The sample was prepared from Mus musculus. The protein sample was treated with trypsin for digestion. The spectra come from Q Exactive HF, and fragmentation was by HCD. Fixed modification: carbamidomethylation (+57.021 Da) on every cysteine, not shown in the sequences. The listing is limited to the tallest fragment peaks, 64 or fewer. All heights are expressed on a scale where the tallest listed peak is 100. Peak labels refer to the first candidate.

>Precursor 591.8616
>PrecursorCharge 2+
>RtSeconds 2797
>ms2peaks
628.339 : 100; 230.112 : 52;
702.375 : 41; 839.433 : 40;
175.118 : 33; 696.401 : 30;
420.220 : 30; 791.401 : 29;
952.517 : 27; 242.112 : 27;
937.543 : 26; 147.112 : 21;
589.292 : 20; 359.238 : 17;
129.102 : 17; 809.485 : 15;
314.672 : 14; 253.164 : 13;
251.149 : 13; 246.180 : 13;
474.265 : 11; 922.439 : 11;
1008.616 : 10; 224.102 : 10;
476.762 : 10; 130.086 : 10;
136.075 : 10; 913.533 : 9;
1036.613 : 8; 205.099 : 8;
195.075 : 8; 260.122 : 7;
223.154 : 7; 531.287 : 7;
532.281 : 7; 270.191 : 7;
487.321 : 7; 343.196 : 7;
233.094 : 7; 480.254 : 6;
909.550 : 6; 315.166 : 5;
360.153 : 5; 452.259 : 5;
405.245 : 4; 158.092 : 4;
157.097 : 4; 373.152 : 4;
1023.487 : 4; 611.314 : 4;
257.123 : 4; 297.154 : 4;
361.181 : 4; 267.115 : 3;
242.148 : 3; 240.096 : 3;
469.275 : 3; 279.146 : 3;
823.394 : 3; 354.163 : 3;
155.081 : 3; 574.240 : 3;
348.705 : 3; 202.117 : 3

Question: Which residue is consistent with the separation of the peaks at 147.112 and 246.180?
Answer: Spacing 99.068 -> valine (V), residue mass 99.068.

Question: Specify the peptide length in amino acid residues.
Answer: The peptide has 10 residues.

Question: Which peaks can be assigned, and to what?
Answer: 147.112 -> y1, 246.180 -> y2, 487.321 -> y4, 913.533 -> y8, 270.191 -> b2, 696.401 -> b6, 348.705 -> b6²⁺, 809.485 -> b7, 405.245 -> b7²⁺, 937.543 -> b8, 469.275 -> b8²⁺, 1036.613 -> b9, 129.102 -> y1-H2O, 130.086 -> y1-NH3, 343.196 -> y6-H2O²⁺, 253.164 -> b2-NH3, 909.550 -> a8, 1008.616 -> a9

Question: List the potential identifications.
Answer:
  LRPLTDLQVK 98%

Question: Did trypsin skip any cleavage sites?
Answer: No site was missed.

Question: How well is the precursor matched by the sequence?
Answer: The calculated m/z comes out at 591.8639, for an error of -3.9 ppm.

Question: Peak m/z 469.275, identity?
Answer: The ion at m/z 469.275 is b8²⁺, corresponding to the first 8 residues (LRPLTDLQ), charge 2+.

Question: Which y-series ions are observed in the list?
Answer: y1, y2, y4 and y8.